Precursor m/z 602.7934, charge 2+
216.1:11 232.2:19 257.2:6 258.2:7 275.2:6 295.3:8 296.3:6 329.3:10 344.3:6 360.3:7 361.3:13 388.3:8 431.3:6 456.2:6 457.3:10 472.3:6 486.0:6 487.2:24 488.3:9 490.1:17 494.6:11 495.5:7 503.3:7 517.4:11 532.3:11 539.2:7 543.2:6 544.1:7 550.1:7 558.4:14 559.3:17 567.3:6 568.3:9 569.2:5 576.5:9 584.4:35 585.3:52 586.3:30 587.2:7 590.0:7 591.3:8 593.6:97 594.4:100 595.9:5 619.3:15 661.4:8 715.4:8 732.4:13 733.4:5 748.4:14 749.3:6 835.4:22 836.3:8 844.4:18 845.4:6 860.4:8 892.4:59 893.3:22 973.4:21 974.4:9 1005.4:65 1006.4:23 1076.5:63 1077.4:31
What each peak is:
y2+ 232.2
y3+ 361.3
y4+ 490.1
y5+ 619.3
y6+ 748.4
y7+ 835.4
y8+ 892.4
y9+ 1005.4
y9++ 503.3
y10+ 1076.5
b5+ 457.3
b7+ 715.4
b8+ 844.4
b9+ 973.4
b9++ 487.2
y4-H2O+ 472.3
b3-H2O+ 295.3
b6-H2O+ 568.3
a6+ 558.4
precursor-H2O++ 593.6
y6+ 13C 749.3
y7+ 13C 836.3
b8+ 13C 845.4
y8+ 13C 893.3
b9+ 13C 974.4
y9+ 13C 1006.4
y10+ 13C 1077.4
Top hit: KALGSEEEEGR
Estimated probability: 0.99
PTMs: none
Formula: C48H81N15O21
Mass error: -0.7 ppm
Intensity explained: 56%
Bonds covered: 9 of 10
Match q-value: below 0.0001
Observed mass: 1203.572 Da
Stretches of unproven order: G10-R11

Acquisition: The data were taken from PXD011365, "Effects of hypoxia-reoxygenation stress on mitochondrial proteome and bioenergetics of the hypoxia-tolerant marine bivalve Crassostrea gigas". Source organism: Magallana gigas. Conditions of this sample: material: gill mitochondria; extract: phosphoprotein-enriched mitochondrial proteins. Proteins were proteolysed with trypsin. Note that fragmentation was by CID. Low-resolution MS/MS; allow 0.5 m/z on fragment masses.